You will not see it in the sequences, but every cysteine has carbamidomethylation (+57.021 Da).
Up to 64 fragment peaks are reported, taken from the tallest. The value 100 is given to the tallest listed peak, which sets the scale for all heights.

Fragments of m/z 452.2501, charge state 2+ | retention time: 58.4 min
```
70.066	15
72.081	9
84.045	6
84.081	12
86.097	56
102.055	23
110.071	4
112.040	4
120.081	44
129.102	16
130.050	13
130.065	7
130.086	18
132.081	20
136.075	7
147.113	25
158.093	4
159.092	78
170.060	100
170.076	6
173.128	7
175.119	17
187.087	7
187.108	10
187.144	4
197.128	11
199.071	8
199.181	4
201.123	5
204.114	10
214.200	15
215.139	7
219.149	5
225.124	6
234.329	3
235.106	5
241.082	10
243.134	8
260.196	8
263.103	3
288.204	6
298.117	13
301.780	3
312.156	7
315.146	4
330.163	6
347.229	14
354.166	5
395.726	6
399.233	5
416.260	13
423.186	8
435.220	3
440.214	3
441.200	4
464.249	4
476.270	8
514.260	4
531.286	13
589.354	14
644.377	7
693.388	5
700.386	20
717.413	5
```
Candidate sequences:
#1 WQLESLK (prob. 0.99)
Modified residues: none; Chemical formula: C42H66N10O12; Monoisotopic mass: 902.4862 Da; Matched intensity: 42%; Precursor neutral mass: 902.486 Da
Fragment annotation:
```
70.066	15 <?>
72.081	9 <?>
84.045	6 <immonium E-18>
84.081	12 <immonium K-17>
86.097	56 <immonium L/I>
102.055	23 <immonium E>
110.071	4 <?>
112.040	4 <?>
120.081	44 <?>
129.102	16 <y1-18>
130.050	13 <?>
130.065	7 <?>
130.086	18 <y1-17>
132.081	20 <?>
136.075	7 <?>
147.113	25 <y1>
158.093	4 <?>
159.092	78 <immonium W>
170.060	100 <?>
170.076	6 <?>
173.128	7 <?>
175.119	17 <?>
187.087	7 <?>
187.108	10 <?>
187.144	4 <?>
197.128	11 <?>
199.071	8 <?>
199.181	4 <?>
201.123	5 <?>
204.114	10 <?>
214.200	15 <?>
215.139	7 <?>
219.149	5 <?>
225.124	6 <?>
234.329	3 <?>
235.106	5 <?>
241.082	10 <?>
243.134	8 <?>
260.196	8 <y2>
263.103	3 <?>
288.204	6 <?>
298.117	13 <b2-17>
301.780	3 <?>
312.156	7 <internal LES-18>
315.146	4 <b2>
330.163	6 <internal LES>
347.229	14 <y3>
354.166	5 <?>
395.726	6 <?>
399.233	5 <?>
416.260	13 <?>
423.186	8 <?>
435.220	3 <?>
440.214	3 <?>
441.200	4 <?>
464.249	4 <?>
476.270	8 <y4>
514.260	4 <?>
531.286	13 <?>
589.354	14 <y5>
644.377	7 <?>
693.388	5 <?>
700.386	20 <y6-17>
717.413	5 <y6>
```

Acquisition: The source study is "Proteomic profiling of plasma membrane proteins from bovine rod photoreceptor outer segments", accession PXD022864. Species in the dataset: Bos taurus and Mus musculus. The sample: material: retina serial section; section number: 2. Peptides were produced with trypsin as the protease. How were the spectra acquired? On Q Exactive HF, using HCD.